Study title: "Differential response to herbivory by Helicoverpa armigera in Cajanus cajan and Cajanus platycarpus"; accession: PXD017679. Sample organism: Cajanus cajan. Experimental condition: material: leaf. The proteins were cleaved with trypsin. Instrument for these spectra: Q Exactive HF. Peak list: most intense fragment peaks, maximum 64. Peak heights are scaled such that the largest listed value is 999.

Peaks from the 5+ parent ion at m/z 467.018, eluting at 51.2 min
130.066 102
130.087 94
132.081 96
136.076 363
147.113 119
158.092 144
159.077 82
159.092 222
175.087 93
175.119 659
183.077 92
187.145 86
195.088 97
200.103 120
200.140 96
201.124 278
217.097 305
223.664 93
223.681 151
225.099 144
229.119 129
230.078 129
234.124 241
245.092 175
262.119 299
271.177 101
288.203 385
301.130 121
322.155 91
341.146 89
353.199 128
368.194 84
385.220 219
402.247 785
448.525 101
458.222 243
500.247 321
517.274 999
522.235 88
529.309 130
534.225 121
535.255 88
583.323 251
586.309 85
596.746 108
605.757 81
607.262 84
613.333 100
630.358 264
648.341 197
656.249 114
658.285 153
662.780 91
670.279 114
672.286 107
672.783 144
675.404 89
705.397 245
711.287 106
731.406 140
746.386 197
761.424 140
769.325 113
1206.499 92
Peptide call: FNFSHGSHEYHQETLDNLR (confident, 99%)
Mods: none
Theoretical neutral mass: 2330.0465 Da
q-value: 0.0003
Observed mass: 2330.054 Da
What each peak is: y4 at 517.274 | y3 at 402.247 | y1 at 175.119 | y2 at 288.203 | imm Y at 136.076 | y4-NH3 at 500.247 | b2 at 262.119 | internal LD-CO at 201.124 | y5 at 630.358 | a2 at 234.124 | y3-NH3 at 385.220 | b2-NH3 at 245.092 | internal SH at 225.099 | b11 2+ iso1 at 672.783 | y1-NH3 at 158.092 | y6 at 731.406 | internal LD at 229.119 | internal DN at 230.078 | internal YH at 301.130 | b13 3+ at 534.225 | b11 2+ at 672.286 | y2-NH3 at 271.177 | b11 3+ at 448.525 | y5-NH3 at 613.333 | internal HG at 195.088 | b10 at 1206.499